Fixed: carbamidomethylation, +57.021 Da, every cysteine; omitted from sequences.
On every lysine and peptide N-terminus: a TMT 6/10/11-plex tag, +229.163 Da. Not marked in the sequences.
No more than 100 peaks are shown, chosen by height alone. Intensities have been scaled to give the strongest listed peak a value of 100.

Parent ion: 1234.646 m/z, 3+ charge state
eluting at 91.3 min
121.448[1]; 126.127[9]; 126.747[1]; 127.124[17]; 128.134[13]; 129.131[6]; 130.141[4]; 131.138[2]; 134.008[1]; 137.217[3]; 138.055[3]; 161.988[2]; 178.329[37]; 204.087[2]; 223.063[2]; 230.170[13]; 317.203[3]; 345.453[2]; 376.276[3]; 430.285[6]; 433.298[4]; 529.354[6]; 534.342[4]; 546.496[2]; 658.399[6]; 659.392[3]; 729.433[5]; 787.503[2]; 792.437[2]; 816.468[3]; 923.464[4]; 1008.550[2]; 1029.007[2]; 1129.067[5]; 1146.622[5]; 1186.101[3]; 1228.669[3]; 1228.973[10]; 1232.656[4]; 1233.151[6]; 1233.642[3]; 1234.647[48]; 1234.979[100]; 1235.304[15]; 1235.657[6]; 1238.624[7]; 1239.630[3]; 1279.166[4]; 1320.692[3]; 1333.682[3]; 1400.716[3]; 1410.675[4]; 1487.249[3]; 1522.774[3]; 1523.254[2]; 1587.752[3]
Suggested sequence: SLVEASSSGVSVLSLCEKGDAMIMEETGK (firm)
Molecular formula: C148[13C]12H272N35[15N]3O54S3 | Share of listed intensity explained: 78% | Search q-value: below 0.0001 | Source protein: Proliferation-associated protein 2G4 (PA2G4, Q9UQ80) | Organism: Homo sapiens | Measured neutral mass: 3700.916 Da | Order not fixed by the main ion series: S7-V10, S11-L13, S14-L15, C16-K18, G19-D20, A21-M22
Peak assignments:
ion	m/z
parent³⁺ 13C	1234.98
parent³⁺	1234.65
tag reporter	127.12
parent³⁺ 13C2	1235.30
intact tag	230.17
tag reporter	128.13
parent-NH3³⁺	1228.97
tag reporter	126.13
y9	1238.62
b3	529.35
b2	430.29
b20²⁺ 13C	1233.15
b4	658.40
tag reporter	129.13
b10	1146.62
b5	729.43
y16²⁺	1129.07
b20²⁺	1232.66
y2	433.30
y3	534.34
y6	923.46
y11	1410.68
tag reporter	130.14
b1	317.20
y1	376.28
b20²⁺ 13C2	1233.64
y9 13C	1239.63
b22²⁺	1333.68
y24²⁺	1487.25
y25²⁺	1522.77
b6	816.47
y14²⁺	1029.01
y5	792.44
tag reporter	131.14

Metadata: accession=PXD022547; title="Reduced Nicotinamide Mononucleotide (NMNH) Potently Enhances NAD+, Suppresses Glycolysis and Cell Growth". The material is from Homo sapiens. Experimental condition: material: cultured cells. The protein sample was treated with trypsin for digestion. Acquired on Orbitrap Fusion Lumos with HCD.